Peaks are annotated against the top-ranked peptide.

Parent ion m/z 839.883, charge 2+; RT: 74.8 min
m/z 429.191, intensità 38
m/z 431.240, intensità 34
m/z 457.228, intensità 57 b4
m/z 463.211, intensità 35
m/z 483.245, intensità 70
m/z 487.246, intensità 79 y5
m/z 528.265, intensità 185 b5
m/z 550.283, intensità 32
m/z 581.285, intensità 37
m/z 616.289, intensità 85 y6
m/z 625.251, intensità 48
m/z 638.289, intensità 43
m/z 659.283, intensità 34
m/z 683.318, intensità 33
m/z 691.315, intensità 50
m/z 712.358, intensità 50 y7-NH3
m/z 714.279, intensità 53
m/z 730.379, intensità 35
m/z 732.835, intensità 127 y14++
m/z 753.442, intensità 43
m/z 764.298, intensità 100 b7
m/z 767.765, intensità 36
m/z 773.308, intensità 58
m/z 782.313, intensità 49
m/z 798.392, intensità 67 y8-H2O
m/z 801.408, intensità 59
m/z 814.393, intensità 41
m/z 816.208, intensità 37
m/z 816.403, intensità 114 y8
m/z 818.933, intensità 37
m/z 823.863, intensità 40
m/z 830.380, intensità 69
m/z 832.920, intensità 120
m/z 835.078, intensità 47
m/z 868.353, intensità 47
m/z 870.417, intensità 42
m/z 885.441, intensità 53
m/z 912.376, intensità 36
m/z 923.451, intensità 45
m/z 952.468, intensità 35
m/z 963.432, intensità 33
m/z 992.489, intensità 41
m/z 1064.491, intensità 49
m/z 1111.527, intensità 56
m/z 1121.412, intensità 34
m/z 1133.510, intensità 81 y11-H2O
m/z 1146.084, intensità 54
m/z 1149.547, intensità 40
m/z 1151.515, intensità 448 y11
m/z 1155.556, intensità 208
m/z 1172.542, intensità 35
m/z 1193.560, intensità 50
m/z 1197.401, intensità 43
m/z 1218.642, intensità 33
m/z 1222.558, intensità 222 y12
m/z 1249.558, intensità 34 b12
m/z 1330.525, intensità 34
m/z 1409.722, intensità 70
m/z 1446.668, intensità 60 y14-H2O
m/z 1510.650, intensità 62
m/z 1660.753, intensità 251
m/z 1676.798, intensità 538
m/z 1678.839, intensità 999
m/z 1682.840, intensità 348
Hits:
1. VDIEAPDVSLEGPEGK with an aluminium ion in place of three protons (+23.958 Da) (unlocalised) [0.90]
Protein: Neuroblast differentiation-associated protein AHNAK (AHNAK, Q09666)
Residues: 1162-1177

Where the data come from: The specimen is from Homo sapiens. Experimental condition: material: esophageal biopsy. Cleavage enzyme: trypsin. Instrument of acquisition: timsTOF Pro 2.